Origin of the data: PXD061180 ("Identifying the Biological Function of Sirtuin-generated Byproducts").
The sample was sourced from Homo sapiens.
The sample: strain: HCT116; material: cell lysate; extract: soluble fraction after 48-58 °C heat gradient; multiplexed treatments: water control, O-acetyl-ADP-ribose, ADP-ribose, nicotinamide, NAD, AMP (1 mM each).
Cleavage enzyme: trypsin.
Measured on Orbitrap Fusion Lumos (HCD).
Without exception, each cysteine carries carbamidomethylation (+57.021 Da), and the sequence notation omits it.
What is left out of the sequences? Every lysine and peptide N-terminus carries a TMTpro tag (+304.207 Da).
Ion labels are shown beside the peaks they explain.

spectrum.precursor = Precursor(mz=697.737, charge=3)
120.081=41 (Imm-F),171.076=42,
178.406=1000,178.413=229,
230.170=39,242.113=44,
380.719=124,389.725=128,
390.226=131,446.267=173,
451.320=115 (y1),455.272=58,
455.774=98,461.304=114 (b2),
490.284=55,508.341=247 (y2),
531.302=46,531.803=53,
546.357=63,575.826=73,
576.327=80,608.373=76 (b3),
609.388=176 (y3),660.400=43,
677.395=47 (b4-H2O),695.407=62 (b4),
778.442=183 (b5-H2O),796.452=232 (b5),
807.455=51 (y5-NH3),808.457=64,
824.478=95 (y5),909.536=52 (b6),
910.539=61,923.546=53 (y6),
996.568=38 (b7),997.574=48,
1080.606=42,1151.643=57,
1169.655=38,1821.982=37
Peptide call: GVFSTISTAVQSTGK
Estimated probability: 99%
Monoisotopic mass: 2090.1869 Da
Protein match: Protein FAM114A2 (FAM114A2, Q9NRY5)
Location: 153-167
Species: Homo sapiens
Observed mass: 2090.189 Da
Specificity: one end was not made by the enzyme